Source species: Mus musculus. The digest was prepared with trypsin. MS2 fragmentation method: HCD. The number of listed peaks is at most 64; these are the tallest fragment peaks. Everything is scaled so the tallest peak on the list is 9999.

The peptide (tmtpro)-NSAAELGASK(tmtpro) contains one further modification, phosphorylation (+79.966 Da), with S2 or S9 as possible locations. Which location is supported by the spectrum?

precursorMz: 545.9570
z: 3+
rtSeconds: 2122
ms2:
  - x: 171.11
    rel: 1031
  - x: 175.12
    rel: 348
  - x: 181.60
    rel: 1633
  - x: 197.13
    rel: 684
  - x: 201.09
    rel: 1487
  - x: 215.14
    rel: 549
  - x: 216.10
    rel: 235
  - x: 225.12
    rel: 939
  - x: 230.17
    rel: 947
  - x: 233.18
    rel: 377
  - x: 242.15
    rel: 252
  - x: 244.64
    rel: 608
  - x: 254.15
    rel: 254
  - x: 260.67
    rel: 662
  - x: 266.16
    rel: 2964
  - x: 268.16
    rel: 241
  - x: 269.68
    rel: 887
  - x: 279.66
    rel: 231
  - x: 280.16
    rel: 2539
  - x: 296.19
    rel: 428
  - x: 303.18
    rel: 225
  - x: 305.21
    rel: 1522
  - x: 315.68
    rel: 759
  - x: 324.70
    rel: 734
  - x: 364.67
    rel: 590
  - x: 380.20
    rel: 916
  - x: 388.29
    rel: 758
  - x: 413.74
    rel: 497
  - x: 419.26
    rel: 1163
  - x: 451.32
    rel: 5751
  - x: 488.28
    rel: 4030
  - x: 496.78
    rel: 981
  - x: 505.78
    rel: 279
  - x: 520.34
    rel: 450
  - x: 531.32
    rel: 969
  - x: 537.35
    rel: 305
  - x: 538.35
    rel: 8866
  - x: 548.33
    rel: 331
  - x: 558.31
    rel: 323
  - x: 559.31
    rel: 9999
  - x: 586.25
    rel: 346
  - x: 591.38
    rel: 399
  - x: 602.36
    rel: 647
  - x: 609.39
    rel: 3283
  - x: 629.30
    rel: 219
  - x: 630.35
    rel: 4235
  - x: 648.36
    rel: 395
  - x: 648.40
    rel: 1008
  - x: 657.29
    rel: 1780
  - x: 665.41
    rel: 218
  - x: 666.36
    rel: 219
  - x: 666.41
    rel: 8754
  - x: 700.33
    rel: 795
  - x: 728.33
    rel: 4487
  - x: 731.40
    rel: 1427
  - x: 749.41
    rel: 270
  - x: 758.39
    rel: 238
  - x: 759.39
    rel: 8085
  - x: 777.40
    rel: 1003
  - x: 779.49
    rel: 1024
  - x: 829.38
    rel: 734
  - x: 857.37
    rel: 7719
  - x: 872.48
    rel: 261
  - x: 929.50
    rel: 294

Site: S2. Peptide: (tmtpro)-NS(ph)AAELGASK(tmtpro). The ion evidence from y2+ at 538.35, y4+ at 666.41 and b5+ at 857.37 matches a modified S2 and not a modification on S9.

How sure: firm
Fragment matches: b3-H3PO4+ at 559.31; y2+ at 538.35; y4+ at 666.41; b5-H3PO4+ at 759.39; b5+ at 857.37; y1+ at 451.32; b4+ at 728.33; b4-H3PO4+ at 630.35; b2-H3PO4+ at 488.28; y3+ at 609.39; b3+ at 657.29; intact tag at 305.21; internal AE at 201.09; b1+ at 419.26; internal LG at 171.11; y5+ at 779.49; y4-H2O+ at 648.40; y2++ at 269.68; a4+ at 700.33; y4-H2O++ at 324.70; a5+ at 829.38; y2-H2O++ at 260.67; y2-H2O+ at 520.34; y3-H2O++ at 296.19; y3-H2O+ at 591.38; b2+ at 586.25; b7-H3PO4+ at 929.50; b6-H3PO4+ at 872.48; internal LGA at 242.15; internal GAS at 216.10; a3+ at 629.30